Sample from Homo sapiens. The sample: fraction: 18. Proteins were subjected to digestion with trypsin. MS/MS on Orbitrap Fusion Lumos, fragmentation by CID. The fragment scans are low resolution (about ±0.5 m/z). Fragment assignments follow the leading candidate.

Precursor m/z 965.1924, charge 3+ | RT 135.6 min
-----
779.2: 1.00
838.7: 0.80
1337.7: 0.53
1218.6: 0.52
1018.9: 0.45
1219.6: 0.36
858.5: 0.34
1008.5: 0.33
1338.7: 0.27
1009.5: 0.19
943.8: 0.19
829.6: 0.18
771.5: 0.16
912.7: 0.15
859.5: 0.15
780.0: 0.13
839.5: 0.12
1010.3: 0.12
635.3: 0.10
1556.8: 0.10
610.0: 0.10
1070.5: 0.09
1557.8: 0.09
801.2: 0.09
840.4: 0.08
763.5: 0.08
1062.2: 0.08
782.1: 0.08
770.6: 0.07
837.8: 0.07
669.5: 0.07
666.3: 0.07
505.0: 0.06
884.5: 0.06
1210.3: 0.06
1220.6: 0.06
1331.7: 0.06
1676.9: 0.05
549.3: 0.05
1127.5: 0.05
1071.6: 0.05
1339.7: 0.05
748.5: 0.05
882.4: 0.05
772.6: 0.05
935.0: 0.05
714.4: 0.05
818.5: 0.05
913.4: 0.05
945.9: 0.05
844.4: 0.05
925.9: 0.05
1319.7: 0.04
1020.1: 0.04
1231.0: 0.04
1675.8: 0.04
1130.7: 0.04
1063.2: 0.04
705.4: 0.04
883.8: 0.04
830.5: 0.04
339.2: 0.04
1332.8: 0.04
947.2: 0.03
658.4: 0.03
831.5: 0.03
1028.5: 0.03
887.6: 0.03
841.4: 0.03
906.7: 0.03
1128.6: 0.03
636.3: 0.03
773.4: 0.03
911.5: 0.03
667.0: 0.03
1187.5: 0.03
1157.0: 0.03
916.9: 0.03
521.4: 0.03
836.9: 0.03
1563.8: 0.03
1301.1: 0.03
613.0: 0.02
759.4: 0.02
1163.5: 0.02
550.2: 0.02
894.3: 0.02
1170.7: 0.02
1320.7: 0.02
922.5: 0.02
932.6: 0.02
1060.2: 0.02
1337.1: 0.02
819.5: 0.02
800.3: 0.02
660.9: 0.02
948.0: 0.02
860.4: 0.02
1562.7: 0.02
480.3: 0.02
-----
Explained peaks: 521.4 [y5] | 635.3 [y6 +N] | 748.5 [y7 +I] | 911.5 [y8 +Y] | 1008.5 [y9 +P] | 1218.6 [y11 +PL] | 610.0 [y11 2+] | 1331.7 [y12 +L] | 1556.8 [y14 +PQ] | 779.2 [y14 2+] | 912.7 [y17 2+ +GPL] | 1018.9 [y19 2+ +PD] | 658.4 [b4] | 771.5 [b5 +L] | 858.5 [b6 +S] | 1070.5 [b8 +PD] | 1127.5 [b9 +G] | 1337.7 [b11 +PL] | 1562.7 [b13 +PQ] | 1675.8 [b14 +L] | 838.7 [b14 2+] | 943.8 [b16 2+ +PL] | 1319.7 [b11-H2O] | 829.6 [b14-H2O 2+] | 636.3 [y6 13C] | 772.6 [b5 13C] | 859.5 [b6 13C] | 1009.5 [y9 13C] | 1071.6 [b8 13C] | 1128.6 [b9 13C] | 1219.6 [y11 13C] | 1332.8 [y12 13C] | 1338.7 [b11 13C] | 1557.8 [y14 13C] | 1676.9 [b14 13C]
Candidate: [+229.1629]-NVSQLSPDGPLPQLPLPYINSSATR
Confidence: 0.99
Close rivals: none
Mods: a TMT 6/10/11-plex tag on the N-terminus | Calculated monoisotopic mass: 2892.5548 Da | Backbone bonds with an ion: 13 of 24 | Protein's organism: Homo sapiens | Neutral mass: 2892.555 Da | Residues whose order the peaks leave open: N1-Q4, P7-D8, P10-L11, P12-Q13, P15-L16, S21-R25